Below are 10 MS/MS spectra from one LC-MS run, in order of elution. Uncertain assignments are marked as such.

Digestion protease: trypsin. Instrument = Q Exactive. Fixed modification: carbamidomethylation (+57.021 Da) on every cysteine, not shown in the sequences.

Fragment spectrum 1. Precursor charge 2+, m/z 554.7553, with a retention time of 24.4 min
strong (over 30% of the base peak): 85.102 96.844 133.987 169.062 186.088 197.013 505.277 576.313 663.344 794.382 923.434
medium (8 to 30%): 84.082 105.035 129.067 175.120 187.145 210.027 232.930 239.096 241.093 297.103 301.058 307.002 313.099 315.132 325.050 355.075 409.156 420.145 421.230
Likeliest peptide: GQEMSATASAR
Conf.: 0.99
Modifications: none; Chemical formula: C42H73N15O18S; Matched intensity: 53%; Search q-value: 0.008; Termini: one end was not made by the enzyme; Residues whose order the peaks leave open: G1-Q2, T7-A10
Explained peaks:
ion	m/z
y1+	175.120
y5+	505.277
y6+	576.313
y7+	663.344
y8+	794.382
y9+	923.434
b2+	186.088
b3+	315.132
b2-NH3+	169.062

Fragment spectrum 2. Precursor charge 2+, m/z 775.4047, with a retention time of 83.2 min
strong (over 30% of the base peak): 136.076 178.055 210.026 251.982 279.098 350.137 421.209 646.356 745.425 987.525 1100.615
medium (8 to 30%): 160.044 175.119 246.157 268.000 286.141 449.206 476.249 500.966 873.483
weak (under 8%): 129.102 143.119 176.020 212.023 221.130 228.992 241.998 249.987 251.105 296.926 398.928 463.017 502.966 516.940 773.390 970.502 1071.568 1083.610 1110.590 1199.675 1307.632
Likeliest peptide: YDAVINQVGITEAR picked at isotope +1
Conf.: 0.99
Modifications: none; Chemical formula: C67H109N19O23; Matched intensity: 67%; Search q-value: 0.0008; Residues whose order the peaks leave open: Y1-D2, G9-I10, T11-E12
Explained peaks:
ion	m/z
y1+	175.119
y2+	246.157
y4+	476.249
y6+	646.356
y7+	745.425
y8+	873.483
y9+	987.525
y10+	1100.615
y11+	1199.675
b2+	279.098
b3+	350.137
b4+	449.206
y9-NH3+	970.502
a2+	251.105
a4+	421.209
int. DAV	286.141
imm Y	136.076

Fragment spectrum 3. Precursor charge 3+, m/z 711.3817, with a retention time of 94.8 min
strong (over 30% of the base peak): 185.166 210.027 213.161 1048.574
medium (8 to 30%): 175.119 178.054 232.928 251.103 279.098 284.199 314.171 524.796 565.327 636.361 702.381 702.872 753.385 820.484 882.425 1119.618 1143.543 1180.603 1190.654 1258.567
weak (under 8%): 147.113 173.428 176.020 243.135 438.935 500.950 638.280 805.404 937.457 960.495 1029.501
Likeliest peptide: VIAELEGTQAAPMALAPHGVR picked at isotope +1
Conf.: 0.95
Modifications: none; Chemical formula: C93H155N27O28S; Matched intensity: 51%; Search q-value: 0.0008; Residues whose order the peaks leave open: V1-I2, E4-Q9, P12-M13, A14-L15, P17-V20
Explained peaks:
ion	m/z
y1+	175.119
y5+	565.327
y6+	636.361
y8+	820.484
y10+	1048.574
y10++	524.796
y11+	1119.618
y12+	1190.654
b2+	213.161
b3+	284.199
a2+	185.166
int. EL	243.135
int. IAE	314.171

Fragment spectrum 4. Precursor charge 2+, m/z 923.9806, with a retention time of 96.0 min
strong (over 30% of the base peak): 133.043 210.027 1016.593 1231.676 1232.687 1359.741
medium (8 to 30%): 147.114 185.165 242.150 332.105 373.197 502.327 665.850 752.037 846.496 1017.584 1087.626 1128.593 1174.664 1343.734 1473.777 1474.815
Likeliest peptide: LVCNGAGSAGIACIELIK picked at isotope +1
Conf.: 0.85
Modifications: only the fixed ones; Chemical formula: C78H136N22O25S2; Matched intensity: 64%; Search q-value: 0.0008; Residues whose order the peaks leave open: L1-C3, G5-A6, G10-I11, A12-I14, E15-I17
Explained peaks:
ion	m/z
y1+	147.114
y4+	502.327
y7+	846.496
y9+	1016.593
y10+	1087.626
y11+	1174.664
y12+	1231.676
y14+	1359.741
y15+	1473.777
b3+	373.197
a2+	185.165
int. AGI	242.150
int. CNG	332.105
imm C(cam)	133.043
y12+ isotope	1232.687

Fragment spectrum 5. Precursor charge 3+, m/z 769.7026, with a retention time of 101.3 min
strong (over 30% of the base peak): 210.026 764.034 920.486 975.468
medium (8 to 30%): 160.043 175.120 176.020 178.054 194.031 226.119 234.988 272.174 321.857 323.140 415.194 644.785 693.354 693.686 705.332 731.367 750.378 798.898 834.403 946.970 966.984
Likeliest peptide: DNKGPQAPDVIDVGLSYGPQAK and a calcium ion in place of two protons (+37.947 Da), position not fixed by the fragments
Conf.: 0.40
Explained peaks:
ion	m/z
y7+	750.378
y9+	920.486
y16++	834.403
y18++	946.970
y19++	975.468
y21+++	731.367
b4+	415.194
b12++	644.785
precursor-NH3+++	764.034
int. PQ	226.119

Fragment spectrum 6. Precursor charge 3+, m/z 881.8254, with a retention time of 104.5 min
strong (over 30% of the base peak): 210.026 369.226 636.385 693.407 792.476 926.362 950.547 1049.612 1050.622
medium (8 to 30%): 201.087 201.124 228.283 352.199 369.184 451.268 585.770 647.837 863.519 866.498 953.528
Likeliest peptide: VTPVDDKLVVSPADGVVSAVGPAVPPR picked at isotope +2
Conf.: 0.90
Modifications: none; Chemical formula: C118H197N31O37; Matched intensity: 69%; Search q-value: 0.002; Residues whose order the peaks leave open: V1-T2, P3-V16, P22-V24, P25-R27
Explained peaks:
ion	m/z
y3+	369.226
y6+	636.385
y7+	693.407
y8+	792.476
y9+	863.519
y10+	950.547
y11+	1049.612
b2+	201.124
y3-NH3+	352.199
y4-NH3+	451.268
y11+ isotope	1050.622

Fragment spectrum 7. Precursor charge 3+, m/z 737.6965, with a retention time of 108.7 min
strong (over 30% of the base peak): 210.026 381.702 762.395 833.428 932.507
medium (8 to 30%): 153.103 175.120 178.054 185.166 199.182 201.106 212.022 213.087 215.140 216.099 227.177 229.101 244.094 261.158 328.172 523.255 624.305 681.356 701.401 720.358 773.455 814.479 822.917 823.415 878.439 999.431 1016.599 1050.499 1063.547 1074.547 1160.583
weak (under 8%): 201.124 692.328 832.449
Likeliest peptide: EKWGLDASYPMVAPNYAAAR picked at isotope +1
Conf.: 0.90
Modifications: none; Chemical formula: C100H148N26O29S; Matched intensity: 47%; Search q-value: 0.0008; Residues whose order the peaks leave open: E1-Y9, P14-A19
Explained peaks:
ion	m/z
y1+	175.120
y7+	762.395
y7++	381.702
y8+	833.428
y9+	932.507
y10+	1063.547
y11+	1160.583
b9+	1050.499
int. PM-CO	201.106
int. PM	229.101
int. PMV	328.172

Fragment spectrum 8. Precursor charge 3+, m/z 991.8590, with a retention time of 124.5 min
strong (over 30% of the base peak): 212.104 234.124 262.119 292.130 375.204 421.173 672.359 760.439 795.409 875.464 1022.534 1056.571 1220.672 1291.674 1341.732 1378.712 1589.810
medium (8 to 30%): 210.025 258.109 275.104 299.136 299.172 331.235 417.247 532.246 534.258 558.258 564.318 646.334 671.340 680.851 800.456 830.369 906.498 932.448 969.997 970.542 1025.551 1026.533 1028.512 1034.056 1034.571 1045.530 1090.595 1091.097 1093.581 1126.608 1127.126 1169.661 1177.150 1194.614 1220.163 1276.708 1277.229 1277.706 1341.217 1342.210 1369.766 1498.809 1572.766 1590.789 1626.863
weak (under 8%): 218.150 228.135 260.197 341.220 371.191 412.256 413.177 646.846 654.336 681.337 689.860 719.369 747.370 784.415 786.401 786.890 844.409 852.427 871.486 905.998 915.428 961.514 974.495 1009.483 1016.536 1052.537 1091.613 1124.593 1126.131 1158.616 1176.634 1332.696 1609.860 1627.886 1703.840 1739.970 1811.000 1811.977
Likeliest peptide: YQELSTALQQAIQESLLGQAKPEDALK picked at isotope +1
Conf.: 0.99
Modifications: none; Chemical formula: C130H214N34O45; Matched intensity: 32%; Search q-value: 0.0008; Residues whose order the peaks leave open: Y1-Q2, S15-L16, G18-Q19, P22-D24, L26-K27
Explained peaks:
ion	m/z
y2+	260.197
y3+	331.235
y6+	672.359
y7+	800.456
y8+	871.486
y10+	1056.571
y11+	1169.661
y13+	1369.766
y14+	1498.809
y15+	1626.863
y16+	1739.970
y17+	1811.000
y17++	905.998
y19++	1034.056
y20++	1090.595
y21++	1126.131
y22++	1176.634
y23++	1220.163
y24++	1276.708
y25++	1341.217
b2+	292.130
b3+	421.173
b4+	534.258
y6-H2O+	654.336
y15-NH3+	1609.860
y18-NH3++	961.514
y19-NH3++	1025.551
y25-NH3++	1332.696
b2-NH3+	275.104
int. LGQ	299.172
int. QEL	371.191
int. LLGQ	412.256
y17++ isotope	906.498
y20++ isotope	1091.097
y23++ isotope	1220.672

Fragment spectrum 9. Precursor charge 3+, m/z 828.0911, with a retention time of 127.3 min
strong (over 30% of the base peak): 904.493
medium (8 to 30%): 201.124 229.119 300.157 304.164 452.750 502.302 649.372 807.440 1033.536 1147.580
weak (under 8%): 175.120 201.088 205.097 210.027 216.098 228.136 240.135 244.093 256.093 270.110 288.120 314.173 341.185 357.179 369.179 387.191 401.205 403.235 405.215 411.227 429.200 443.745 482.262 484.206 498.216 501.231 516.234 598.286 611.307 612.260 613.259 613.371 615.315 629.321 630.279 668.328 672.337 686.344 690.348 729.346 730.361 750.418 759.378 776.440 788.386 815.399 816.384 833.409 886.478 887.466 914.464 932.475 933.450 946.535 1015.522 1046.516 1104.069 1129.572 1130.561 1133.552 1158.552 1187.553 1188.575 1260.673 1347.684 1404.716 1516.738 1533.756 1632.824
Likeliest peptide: ELAESLGFVEGSLNEPGTFVVER picked at isotope +3
Conf.: 0.90
Modifications: none; Chemical formula: C110H171N27O38; Matched intensity: 71%; Residues whose order the peaks leave open: E1-A3, E4-F8
Explained peaks:
ion	m/z
y1+	175.120
y2+	304.164
y3+	403.235
y4+	502.302
y5+	649.372
y6+	750.418
y7+	807.440
y8+	904.493
y8++	452.750
y9+	1033.536
y10+	1147.580
y11+	1260.673
y12+	1347.684
y13+	1404.716
y14+	1533.756
y15+	1632.824
b3+	314.173
y8-H2O+	886.478
y8-NH3+	887.466
y8-H2O++	443.745
y9-H2O+	1015.522
y10-H2O+	1129.572
y10-NH3+	1130.561
y14-NH3+	1516.738
int. AE	201.088
int. SL	201.124
int. GF	205.097
int. NE-CO	216.098
int. LN	228.136
int. VE	229.119
int. NE	244.093
int. AES-H2O	270.110
int. AES	288.120
int. LNE	357.179
int. ESLG	387.191
int. LAES	401.205
int. SLGF	405.215

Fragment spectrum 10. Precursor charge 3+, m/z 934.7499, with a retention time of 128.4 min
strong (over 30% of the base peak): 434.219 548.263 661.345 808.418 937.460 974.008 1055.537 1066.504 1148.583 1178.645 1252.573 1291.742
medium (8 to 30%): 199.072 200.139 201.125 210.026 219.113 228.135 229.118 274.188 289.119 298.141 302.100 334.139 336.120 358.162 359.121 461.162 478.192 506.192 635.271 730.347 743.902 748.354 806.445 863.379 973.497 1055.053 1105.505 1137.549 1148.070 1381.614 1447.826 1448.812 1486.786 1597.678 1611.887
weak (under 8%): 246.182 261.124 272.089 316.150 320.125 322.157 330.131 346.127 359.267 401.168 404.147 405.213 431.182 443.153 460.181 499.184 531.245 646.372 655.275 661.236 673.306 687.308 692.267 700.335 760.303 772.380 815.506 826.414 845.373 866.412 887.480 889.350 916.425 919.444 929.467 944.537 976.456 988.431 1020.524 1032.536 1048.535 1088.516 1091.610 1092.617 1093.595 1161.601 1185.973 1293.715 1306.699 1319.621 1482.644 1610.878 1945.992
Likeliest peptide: FADVDSIDLEVDTEDAEEFINCVR picked at isotope +1
Conf.: 0.90
Modifications: only the fixed ones; Chemical formula: C119H181N29O47S; Matched intensity: 49%; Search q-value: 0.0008; Residues whose order the peaks leave open: F1-A2, V4-S6, V23-R24
Explained peaks:
ion	m/z
y2+	274.188
y3+	434.219
y4+	548.263
y5+	661.345
y6+	808.418
y7+	937.460
y8+	1066.504
y9+	1137.549
y10+	1252.573
y11+	1381.614
y12+	1482.644
y13+	1597.678
b2+	219.113
b3+	334.139
b6+	635.271
b7+	748.354
b8+	863.379
b9+	976.456
b10+	1105.505
b12+	1319.621
y4-NH3+	531.245
y7-H2O+	919.444
b7-H2O+	730.347
b8-H2O+	845.373
int. IN-CO	200.139
int. SI	201.125
int. IN	228.135
int. ID	229.118
int. DSI-H2O	298.141
int. DSI	316.150
int. DVD	330.131
int. DTE	346.127
int. DLE	358.162
int. ADVD	401.168
int. DSID	431.182